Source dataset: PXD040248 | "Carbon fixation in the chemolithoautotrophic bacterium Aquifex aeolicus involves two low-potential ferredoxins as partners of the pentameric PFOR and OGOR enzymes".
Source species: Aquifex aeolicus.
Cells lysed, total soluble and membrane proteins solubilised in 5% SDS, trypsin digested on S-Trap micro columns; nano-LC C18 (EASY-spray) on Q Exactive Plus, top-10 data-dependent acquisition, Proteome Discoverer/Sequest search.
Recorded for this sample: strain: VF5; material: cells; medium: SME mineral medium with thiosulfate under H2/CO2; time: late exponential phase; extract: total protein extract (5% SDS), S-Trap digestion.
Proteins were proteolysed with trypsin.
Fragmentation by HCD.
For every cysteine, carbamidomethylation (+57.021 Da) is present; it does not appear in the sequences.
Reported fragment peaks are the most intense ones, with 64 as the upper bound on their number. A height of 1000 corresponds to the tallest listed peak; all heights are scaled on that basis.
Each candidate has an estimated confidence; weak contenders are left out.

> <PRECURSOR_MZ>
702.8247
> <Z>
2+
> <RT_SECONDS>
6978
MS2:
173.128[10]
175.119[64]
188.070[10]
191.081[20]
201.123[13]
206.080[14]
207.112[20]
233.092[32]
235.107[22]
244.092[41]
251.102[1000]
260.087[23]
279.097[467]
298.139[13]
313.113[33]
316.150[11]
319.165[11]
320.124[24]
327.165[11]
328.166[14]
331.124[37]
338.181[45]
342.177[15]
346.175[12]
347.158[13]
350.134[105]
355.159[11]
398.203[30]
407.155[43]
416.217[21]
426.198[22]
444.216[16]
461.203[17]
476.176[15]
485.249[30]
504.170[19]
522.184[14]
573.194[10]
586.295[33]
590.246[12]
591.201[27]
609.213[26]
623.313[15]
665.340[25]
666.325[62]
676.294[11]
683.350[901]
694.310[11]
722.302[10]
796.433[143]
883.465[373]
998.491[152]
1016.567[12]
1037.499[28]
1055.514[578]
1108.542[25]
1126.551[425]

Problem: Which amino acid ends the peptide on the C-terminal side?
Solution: Arginine [R].

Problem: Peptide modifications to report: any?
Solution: No, none.

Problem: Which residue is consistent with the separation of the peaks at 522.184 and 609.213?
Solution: Between the peaks lies a gap of 87.029, matching serine (S), for which the residue mass is 87.032.

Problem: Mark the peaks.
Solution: y1 +R at 175.12, y2 +Y at 338.18, y3 +F at 485.25, y4 +T at 586.30, y5 +P at 683.35, y6 +L at 796.43, y7 +S at 883.47, y8 +D at 998.49, y9 +G at 1055.51, y10 +A at 1126.55, b2 +DY at 279.10, b3 +A at 350.13, b4 +G at 407.16, b5 +D at 522.18, b6 +S at 609.21, b7 +L at 722.30, y5-H2O at 665.34, y5-NH3 at 666.33, y9-H2O at 1037.50, y10-H2O at 1108.54, b5-H2O at 504.17, b6-H2O at 591.20, a2 at 251.10, precursor-NH3(2+) at 694.31, internal SL-CO at 173.13, internal SL at 201.12, internal YA-CO at 207.11, internal YA at 235.11, internal AGD at 244.09, internal GDS at 260.09, internal DSL-H2O at 298.14, internal DSL at 316.15, internal PTF-H2O at 328.17, internal AGDS at 331.12, internal PTF at 346.18

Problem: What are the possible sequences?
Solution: DYAGDSLPTFYR
Confidence: 99%

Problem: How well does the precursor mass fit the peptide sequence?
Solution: The mass error is -0.6 ppm, as the calculated m/z is 702.8251.